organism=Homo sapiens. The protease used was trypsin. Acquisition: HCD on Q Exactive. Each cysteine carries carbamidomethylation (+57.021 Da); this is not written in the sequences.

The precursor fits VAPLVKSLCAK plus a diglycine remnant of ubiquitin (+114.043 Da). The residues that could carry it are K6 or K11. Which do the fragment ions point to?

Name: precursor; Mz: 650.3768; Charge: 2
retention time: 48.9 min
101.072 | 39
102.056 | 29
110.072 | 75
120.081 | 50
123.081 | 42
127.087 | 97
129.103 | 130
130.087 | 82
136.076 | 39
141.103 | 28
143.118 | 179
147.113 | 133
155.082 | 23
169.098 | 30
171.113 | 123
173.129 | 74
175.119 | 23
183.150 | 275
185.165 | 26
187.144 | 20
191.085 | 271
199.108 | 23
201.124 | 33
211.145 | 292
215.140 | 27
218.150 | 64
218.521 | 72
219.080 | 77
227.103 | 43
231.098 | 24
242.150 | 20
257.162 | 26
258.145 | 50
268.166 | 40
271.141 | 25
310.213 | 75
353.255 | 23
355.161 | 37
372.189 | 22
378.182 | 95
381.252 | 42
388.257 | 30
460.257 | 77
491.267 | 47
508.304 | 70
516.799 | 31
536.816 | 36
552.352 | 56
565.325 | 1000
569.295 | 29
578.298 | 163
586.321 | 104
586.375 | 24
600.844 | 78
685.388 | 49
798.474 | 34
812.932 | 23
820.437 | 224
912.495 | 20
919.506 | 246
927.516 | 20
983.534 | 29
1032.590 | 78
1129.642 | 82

A modification at K6 accounts for y1 at 147.113, y3 at 378.182 and y5 at 578.298, whereas one at K11 does not. site: K6 | peptide: VAPLVK(+114.04)SLCAK.

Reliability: very high
Peak annotations: 129.103 is y1-H2O, 130.087 is y1-NH3, 141.103 is int(AP-CO), 143.118 is a2, 147.113 is y1, 169.098 is int(AP), 171.113 is b2, 183.150 is int(PL-CO), 201.124 is y2-NH3, 211.145 is int(PL), 218.150 is y2, 268.166 is b3, 310.213 is int(PLV), 353.255 is a4, 378.182 is y3, 381.252 is b4, 460.257 is y7²⁺, 491.267 is y4, 516.799 is y8²⁺, 552.352 is int(PLVK(+114.04)), 565.325 is y9²⁺, 578.298 is y5, 600.844 is y10²⁺, 820.437 is y6, 919.506 is y7, 1032.590 is y8, 1129.642 is y9